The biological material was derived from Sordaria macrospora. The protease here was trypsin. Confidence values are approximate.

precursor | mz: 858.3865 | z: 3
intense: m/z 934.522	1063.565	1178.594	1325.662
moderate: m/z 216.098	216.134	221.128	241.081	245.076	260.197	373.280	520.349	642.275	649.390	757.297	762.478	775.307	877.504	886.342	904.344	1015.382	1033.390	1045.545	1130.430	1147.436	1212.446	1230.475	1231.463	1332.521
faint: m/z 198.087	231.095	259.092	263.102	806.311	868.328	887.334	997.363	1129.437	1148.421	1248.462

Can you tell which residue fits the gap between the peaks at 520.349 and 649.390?
Gap of 129.041 observed, consistent with residue mass 129.043 for glutamate (E).

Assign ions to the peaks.
198.087 int(NT-H2O), 216.098 int(NT), 216.134 int(SK), 231.095 a2, 241.081 b2-H2O, 245.076 int(ED), 259.092 b2, 260.197 y2, 263.102 int(FD), 373.280 y3, 520.349 y4, 642.275 b6-H2O, 649.390 y5, 757.297 b7-H2O, 762.478 y6, 775.307 b7, 877.504 y7, 886.342 b8-H2O, 887.334 b8-NH3, 904.344 b8, 934.522 y8, 1015.382 b9-H2O, 1033.390 b9, 1045.545 y9-H2O, 1063.565 y9, 1129.437 b10-H2O, 1130.430 b10-H2O M+1, 1147.436 b10, 1178.594 y10, 1230.475 b11-H2O, 1231.463 b11-NH3, 1325.662 y11

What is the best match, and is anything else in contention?
EESKGEDEENTFDEGDLEFLLK
Confidence: confident, 99%

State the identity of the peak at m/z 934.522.
Ion y8 is the peak at m/z 934.522: the last 8 residues (GDLEFLLK), charge 1+.

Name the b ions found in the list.
b2, b7, b8, b9 and b10.

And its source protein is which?
uS12 prolyl 3,4-dihydroxylase (SMACR_00456, A0A8S8ZSL8), residues 317 to 338.